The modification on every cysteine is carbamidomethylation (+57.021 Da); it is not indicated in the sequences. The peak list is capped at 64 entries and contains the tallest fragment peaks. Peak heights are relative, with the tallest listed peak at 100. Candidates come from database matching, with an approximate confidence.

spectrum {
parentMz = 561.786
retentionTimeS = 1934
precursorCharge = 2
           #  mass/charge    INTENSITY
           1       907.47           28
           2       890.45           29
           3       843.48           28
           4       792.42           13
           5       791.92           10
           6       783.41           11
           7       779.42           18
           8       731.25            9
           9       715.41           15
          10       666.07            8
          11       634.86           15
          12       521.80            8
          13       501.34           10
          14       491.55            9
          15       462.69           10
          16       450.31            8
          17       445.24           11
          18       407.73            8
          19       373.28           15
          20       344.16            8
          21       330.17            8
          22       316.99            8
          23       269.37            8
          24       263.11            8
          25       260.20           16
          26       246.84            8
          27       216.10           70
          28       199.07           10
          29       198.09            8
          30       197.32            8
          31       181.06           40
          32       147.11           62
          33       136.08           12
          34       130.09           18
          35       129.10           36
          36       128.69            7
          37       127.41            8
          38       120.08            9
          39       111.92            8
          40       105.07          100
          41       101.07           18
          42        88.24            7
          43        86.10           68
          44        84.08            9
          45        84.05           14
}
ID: SQQMM(+15.99)QLLK
ID confidence: weak, 55%
Lower-ranked matches: SQQM(+15.99)MQLLK (weak, 40%)
Positional isomers that this scan does not fully resolve.
Protein match: Sll0854 protein (sll0854, P73746)
Location: 216-224
Ions assigned for the leading candidate:
- immonium Q-17, 84.05
- immonium K-17, 84.08
- immonium L/I, 86.10
- immonium Q, 101.07
- y1-18, 129.10
- y1-17, 130.09
- y1, 147.11
- b2-18, 198.09
- b2-17, 199.07
- b2, 216.10
- y2, 260.20
- b3, 344.16
- y3, 373.28
- y4, 501.34
- y6-64, 715.41
- y6, 779.42
- y7-64, 843.48
- y7-17, 890.45
- y7, 907.47

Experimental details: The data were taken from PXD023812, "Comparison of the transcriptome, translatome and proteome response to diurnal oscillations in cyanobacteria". The sample derives from Synechocystis sp. PCC 6803 substr. GT-I. Recorded for this sample: strain: PCC 6803 substrain GT-I; material: cells; medium: BG-11; setting: turbidostat photobioreactor, artificial day-night light regime, 7% CO2. Proteolysis: trypsin. Acquisition: HCD on Q Exactive HF.